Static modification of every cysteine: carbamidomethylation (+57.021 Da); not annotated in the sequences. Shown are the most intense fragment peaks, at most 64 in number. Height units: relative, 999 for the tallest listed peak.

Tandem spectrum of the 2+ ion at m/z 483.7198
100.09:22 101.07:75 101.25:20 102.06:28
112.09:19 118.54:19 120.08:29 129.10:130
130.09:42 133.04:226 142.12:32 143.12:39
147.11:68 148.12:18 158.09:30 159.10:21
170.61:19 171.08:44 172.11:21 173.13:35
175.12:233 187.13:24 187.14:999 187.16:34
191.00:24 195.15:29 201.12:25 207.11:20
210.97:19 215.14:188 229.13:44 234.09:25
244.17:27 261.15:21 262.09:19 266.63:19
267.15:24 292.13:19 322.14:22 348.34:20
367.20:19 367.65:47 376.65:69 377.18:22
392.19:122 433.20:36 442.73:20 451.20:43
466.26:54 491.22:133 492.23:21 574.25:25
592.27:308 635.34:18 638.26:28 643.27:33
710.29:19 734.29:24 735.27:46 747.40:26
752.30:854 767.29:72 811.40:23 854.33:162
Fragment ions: 175.12 y1 +R, 377.18 y3 +SD, 491.22 y4 +N, 592.27 y5 +T, 752.30 y6 +C, 376.65 y6²⁺, 433.20 y7²⁺ +L, 215.14 b2 +TL, 158.09 y1-NH3, 574.25 y5-H2O, 734.29 y6-H2O, 735.27 y6-NH3, 367.65 y6-H2O²⁺, 187.14 a2, 234.09 internal CT-CO, 262.09 internal CT, 112.09 imm(R-NH3), 133.04 imm(C(cam))
Interpretation: TLCTNSDR
Chance of being right: 99%
Mods: only the fixed ones
Formula: C36H63N13O16S
Calculated monoisotopic mass: 965.4236 Da
Mass error: +1.5 ppm
Share of listed intensity explained: 66%
Backbone bonds with an ion: 6 of 7
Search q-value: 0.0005
Observed mass: 965.425 Da
Residues the ladder does not order: S6-D7

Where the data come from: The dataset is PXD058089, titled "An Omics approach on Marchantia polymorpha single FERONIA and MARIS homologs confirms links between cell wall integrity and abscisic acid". Organism(s): Marchantia polymorpha. The sample: run type: fraction series; material: thallus with rhizoids; pooled conditions: Tak-1, Tak-2, Mpfer-1, Mpmri-1; extract: strong cation exchange fractionation; fraction: SCX fraction 5. The peptides come from proteins digested with trypsin. The fragmentation method was HCD, and the measurements were made on Q Exactive Plus.